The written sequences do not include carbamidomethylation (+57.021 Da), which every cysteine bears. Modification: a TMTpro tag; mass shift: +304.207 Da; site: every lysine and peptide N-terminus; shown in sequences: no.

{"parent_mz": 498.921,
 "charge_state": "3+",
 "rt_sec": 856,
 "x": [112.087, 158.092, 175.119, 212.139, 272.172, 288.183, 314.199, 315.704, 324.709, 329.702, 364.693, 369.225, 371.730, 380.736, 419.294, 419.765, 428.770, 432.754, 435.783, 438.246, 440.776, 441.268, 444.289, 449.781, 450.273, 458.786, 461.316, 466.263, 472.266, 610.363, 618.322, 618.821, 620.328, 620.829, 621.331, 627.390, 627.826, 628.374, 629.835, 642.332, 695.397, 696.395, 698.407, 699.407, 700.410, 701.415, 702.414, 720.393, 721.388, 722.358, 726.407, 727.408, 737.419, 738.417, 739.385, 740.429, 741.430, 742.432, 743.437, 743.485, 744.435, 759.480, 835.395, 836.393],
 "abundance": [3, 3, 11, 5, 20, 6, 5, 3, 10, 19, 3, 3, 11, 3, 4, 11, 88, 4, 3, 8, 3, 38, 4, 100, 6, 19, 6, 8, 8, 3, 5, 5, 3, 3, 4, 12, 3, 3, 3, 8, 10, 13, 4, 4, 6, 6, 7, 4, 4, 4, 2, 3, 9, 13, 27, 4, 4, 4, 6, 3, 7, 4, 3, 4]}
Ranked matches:
  GGRT[Phospho]PPQQGGR: 90%
Intensity explained: 15%
Cleavages seen: 4 of 10
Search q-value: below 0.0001
Organism: Homo sapiens
Neutral mass: 1493.741 Da
Order not shown by the fragments: G1-R3, P6-G10
Fragment annotation:
immonium R-NH3 112.087
y1-NH3 158.092
y1 175.119
b3^2 288.183
b4-H3PO4^2 329.702
precursor-H3PO4^3 466.263
y6 642.332
y7-NH3 722.358
y7 739.385
b5-NH3 836.393

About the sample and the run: The sample under study is from Homo sapiens. Conditions of this sample: material: cortical organoids. The digestion used trypsin. MS/MS on Orbitrap Fusion Lumos, fragmentation by HCD.